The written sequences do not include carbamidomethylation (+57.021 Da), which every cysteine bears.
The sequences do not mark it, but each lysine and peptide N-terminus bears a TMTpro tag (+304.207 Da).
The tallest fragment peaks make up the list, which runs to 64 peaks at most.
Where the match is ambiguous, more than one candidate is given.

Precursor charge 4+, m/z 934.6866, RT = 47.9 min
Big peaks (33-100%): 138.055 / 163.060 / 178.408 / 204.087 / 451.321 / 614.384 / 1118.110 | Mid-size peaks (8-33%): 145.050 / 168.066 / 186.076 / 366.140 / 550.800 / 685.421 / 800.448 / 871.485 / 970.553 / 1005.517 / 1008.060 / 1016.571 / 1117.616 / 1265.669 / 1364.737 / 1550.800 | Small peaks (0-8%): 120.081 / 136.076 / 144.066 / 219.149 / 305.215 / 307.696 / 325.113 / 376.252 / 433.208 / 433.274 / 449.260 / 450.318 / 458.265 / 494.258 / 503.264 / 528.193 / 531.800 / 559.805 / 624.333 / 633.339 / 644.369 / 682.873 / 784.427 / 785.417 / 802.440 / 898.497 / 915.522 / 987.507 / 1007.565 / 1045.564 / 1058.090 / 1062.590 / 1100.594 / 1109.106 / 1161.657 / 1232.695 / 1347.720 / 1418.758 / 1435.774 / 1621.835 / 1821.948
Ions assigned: imm F 120.081 | imm Y 136.076 | ox HexNAc fragment 138.055 | ox HexNAc fragment 144.066 | ox HexNAc-2H2O 168.066 | ox HexNAc-H2O 186.076 | ox HexNAc 204.087 | whole tag 305.215 | y2++ 307.696 | ox HexHexNAc 366.140 | b1+ 376.252 | internal-FVAD 433.208 | b2+ 433.274 | y1+ 451.321 | ox Hex2HexNAc 528.193 | y7-NH3++ 550.800 | y2+ 614.384 | b4+ 644.369 | y3+ 685.421 | b6-H2O+ 784.427 | b6-NH3+ 785.417 | y4+ 800.448 | b6+ 802.440 | y5+ 871.485 | b7-NH3+ 898.497 | b7+ 915.522 | y6+ 970.553 | Y0++ 1016.571 | b8-NH3+ 1045.564 | b8+ 1062.590 | y7-NH3+ 1100.594 | y7+ 1117.616 | Y1++ 1118.110 | b9+ 1161.657 | b10+ 1232.695 | b11+ 1347.720 | b12+ 1418.758
Candidates:
#1 AGPN[Glycan:HexNAc2Hex8]GTLFVADAYK at M+1, probability 0.90
Mods: an N-glycan of composition HexNAc2Hex8 on N4 | Elemental formula: C145[13C]14H254N20[15N]4O76 | Share of listed intensity explained: 72% | Taxon: Homo sapiens | Observed mass: 3734.717 Da (M+1 peak) | Order not fixed by the main ion series: P3-N4, G5-T6

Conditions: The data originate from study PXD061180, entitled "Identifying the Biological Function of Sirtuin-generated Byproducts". This sample is of Homo sapiens origin. The sample: strain: HCT116; material: cell lysate; extract: soluble fraction after 48-58 °C heat gradient; multiplexed treatments: water control, O-acetyl-ADP-ribose, ADP-ribose, nicotinamide, NAD, AMP (1 mM each). Cleavage enzyme: trypsin. Setup: Orbitrap Fusion Lumos, HCD.